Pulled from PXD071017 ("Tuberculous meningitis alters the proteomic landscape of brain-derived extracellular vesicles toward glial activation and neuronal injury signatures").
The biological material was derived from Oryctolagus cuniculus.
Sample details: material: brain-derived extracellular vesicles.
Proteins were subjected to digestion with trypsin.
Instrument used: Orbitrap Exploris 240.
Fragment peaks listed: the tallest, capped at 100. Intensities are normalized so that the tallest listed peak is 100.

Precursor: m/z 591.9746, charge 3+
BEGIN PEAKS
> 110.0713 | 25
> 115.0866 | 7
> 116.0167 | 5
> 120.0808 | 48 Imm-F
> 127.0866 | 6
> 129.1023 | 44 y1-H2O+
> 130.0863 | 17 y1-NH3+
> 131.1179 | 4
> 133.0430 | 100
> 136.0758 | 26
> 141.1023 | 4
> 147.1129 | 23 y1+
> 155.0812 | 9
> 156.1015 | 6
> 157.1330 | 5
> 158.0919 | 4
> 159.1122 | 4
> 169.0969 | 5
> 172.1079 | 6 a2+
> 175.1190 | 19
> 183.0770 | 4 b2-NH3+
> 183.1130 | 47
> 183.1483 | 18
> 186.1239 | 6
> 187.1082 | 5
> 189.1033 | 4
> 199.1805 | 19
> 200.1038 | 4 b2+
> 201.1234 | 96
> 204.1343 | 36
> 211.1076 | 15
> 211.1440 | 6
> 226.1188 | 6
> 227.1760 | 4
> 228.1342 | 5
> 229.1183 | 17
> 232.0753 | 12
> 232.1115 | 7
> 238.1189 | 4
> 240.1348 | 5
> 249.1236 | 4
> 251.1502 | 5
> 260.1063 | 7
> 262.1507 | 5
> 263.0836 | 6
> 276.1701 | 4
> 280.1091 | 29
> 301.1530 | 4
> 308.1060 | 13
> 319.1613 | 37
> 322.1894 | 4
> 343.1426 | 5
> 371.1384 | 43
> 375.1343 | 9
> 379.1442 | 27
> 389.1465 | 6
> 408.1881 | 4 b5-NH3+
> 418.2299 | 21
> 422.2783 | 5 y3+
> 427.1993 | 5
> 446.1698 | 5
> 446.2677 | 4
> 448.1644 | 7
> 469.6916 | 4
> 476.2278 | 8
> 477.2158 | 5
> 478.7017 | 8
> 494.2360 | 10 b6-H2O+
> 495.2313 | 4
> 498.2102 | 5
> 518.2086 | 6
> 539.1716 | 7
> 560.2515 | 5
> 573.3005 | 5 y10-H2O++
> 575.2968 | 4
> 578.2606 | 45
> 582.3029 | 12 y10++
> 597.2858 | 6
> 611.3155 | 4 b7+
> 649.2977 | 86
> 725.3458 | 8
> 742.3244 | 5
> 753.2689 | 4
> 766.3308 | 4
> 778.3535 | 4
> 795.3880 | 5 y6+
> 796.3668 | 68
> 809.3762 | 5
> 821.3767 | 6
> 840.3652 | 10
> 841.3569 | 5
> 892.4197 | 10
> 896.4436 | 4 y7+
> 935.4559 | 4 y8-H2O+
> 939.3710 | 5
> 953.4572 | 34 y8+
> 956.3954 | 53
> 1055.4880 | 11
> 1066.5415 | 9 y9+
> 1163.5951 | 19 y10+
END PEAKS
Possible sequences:
1. QAGPASVPLGTEEDFKK (0.99)
PTMs: none
Elemental formula: C78H124N20O27
Monoisotopic mass: 1772.8945 Da
Error: +4.2 ppm
Explained intensity: 18%
Backbone bonds with an ion: 8 of 16
Protein: Protein disulfide-isomerase (PDIA3, B7NZF1)
Protein's organism: Oryctolagus cuniculus
Measured neutral mass: 1772.902 Da